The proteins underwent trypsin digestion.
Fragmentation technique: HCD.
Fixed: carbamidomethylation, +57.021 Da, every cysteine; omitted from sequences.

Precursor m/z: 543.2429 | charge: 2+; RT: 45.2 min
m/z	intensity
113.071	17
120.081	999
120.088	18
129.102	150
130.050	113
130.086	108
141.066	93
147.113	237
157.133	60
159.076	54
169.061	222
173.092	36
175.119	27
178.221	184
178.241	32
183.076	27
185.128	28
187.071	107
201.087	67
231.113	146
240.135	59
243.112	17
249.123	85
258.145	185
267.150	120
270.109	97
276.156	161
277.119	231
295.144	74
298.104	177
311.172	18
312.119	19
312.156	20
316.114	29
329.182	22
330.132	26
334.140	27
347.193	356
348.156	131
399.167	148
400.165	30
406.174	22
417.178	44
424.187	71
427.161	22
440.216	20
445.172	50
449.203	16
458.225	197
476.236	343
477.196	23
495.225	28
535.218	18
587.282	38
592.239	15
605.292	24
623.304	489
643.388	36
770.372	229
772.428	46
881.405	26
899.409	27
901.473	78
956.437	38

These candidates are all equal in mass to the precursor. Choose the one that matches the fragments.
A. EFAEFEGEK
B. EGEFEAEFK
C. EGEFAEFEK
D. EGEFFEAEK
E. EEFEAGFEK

Answer: D
A count of matched b and y ions gives 6 for A, 8 for B, 9 for C, 11 for D and 3 for E.

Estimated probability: 99%
Matched peaks: {"y1": 147.113, "y2": 276.156, "y3": 347.193, "y4": 476.236, "y5": 623.304, "y5^2+": 312.156, "y6": 770.372, "y7": 899.409, "y8": 956.437, "b2": 187.071, "b3": 316.114, "y1-H2O": 129.102, "y1-NH3": 130.086, "y2-H2O": 258.145, "y3-H2O": 329.182, "y4-H2O": 458.225, "y5-H2O": 605.292, "y7-H2O": 881.405, "b2-H2O": 169.061, "b3-H2O": 298.104, "b4-H2O": 445.172, "b5-H2O": 592.239, "a2": 159.076, "int. EA-CO": 173.092, "int. EA-H2O": 183.076, "int. EA": 201.087, "int. EF-CO": 249.123, "int. FF-CO": 267.150, "int. EF": 277.119, "int. FF": 295.144, "int. EAE-H2O": 312.119, "int. EAE": 330.132, "int. GEF": 334.140, "int. FEA": 348.156, "int. EFF-H2O": 406.174, "int. EFF": 424.187, "int. FEAE": 477.196, "int. FFEA": 495.225, "imm. F": 120.081}